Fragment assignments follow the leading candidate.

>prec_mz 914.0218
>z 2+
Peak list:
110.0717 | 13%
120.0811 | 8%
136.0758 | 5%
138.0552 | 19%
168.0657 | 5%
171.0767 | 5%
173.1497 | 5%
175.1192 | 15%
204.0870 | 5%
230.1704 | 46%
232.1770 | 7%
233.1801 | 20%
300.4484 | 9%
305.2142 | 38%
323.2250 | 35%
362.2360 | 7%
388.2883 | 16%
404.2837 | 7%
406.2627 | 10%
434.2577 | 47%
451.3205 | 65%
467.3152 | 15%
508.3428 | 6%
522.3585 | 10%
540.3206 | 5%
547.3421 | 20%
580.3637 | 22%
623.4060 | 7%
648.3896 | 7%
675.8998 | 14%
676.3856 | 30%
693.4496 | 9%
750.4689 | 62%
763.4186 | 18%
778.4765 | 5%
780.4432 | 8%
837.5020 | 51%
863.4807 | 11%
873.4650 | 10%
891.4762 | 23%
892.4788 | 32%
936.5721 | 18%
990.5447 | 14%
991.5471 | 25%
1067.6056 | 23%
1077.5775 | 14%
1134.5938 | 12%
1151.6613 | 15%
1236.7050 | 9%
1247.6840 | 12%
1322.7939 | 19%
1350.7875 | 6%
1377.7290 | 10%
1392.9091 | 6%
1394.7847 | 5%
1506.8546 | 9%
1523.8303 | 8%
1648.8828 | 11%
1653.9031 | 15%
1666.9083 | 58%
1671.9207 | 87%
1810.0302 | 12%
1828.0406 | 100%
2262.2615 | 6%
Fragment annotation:
- y1 +K(tmtpro), 451.3205
- y2 +E, 580.3637
- y3 +L, 693.4496
- y4 +G, 750.4689
- y5 +S, 837.5020
- y6 +V, 936.5721
- y8 +SQ, 1151.6613
- b1 +(tmtpro)-E, 434.2577
- b2 +L, 547.3421
- b3 +E, 676.3856
- b4 +S, 763.4186
- b5 +Q, 891.4762
- b6 +V, 990.5447
- b7 +S, 1077.5775
- b8 +G, 1134.5938
- b9 +L, 1247.6840
- b5-H2O, 873.4650
- a1, 406.2627
- a3, 648.3896
- a5, 863.4807
- intact tag, 305.2142
Sequences that fit:
1) (tmtpro)-ELESQVSGLEK(tmtpro): 99%
Elemental formula: C67[13C]14H137N15[15N]4O27
Theoretical neutral mass: 1826.0282 Da
Mass error: +0.4 ppm
Matched intensity: 41%
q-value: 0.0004
Organism: Homo sapiens
Order taken from the database: none

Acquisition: The material is from Homo sapiens. Heart tissue reduced/alkylated (TCEP, chloroacetamide), SP3 Lys-C/trypsin digestion, TiO2 then Fe-NTA phosphopeptide enrichment, TMTpro labelling, high-pH reversed-phase fractionation into 12 fractions, nanoLC C18 on Q Exactive HF-X, DDA top15 HCD. The proteins were cleaved with trypsin. The data come from Q Exactive HF-X. Fragment peaks have been charge-reduced to 1+ wherever their charge could be determined.